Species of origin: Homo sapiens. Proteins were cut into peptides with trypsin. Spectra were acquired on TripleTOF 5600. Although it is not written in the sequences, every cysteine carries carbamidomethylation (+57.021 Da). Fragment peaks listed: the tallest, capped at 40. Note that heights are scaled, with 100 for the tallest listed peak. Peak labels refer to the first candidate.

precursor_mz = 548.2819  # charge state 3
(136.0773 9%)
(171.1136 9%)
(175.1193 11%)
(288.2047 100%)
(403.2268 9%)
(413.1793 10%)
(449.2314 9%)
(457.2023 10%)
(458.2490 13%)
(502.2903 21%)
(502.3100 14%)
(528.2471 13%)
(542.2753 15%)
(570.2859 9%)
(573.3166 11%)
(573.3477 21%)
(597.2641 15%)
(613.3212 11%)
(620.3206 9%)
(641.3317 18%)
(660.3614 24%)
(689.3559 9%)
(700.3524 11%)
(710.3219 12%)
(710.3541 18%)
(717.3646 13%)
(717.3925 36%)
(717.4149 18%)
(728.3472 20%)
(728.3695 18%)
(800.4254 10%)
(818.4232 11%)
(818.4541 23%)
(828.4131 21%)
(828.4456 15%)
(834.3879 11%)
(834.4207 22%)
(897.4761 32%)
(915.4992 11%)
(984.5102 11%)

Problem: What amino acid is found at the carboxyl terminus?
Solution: R (arginine).

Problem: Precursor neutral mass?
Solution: Taking the proton mass 1.00728 off the m/z and then multiplying by 3 gives 1641.824 Da.

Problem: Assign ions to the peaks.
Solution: 175.1193 (y_1), 288.2047 (y_2), 403.2268 (y_3), 502.2903 (y_4), 660.3614 (y_6), 717.3925 (y_7), 818.4232 (y_8), 915.4992 (y_9), 458.2490 (y_9 2+), 449.2314 (y_15 3+), 570.2859 (b_7), 641.3317 (b_8), 728.3472 (b_9), 700.3524 (y_7-NH3), 800.4254 (y_8-H2O), 897.4761 (y_9-H2O), 984.5102 (y_10-H2O), 710.3541 (b_9-H2O), 542.2753 (p-H2O 3+), 171.1136 (int AV), 457.2023 (int PSGSGA)

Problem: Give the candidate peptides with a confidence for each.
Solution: LPSGSGAASPTGSAVDIR - 99%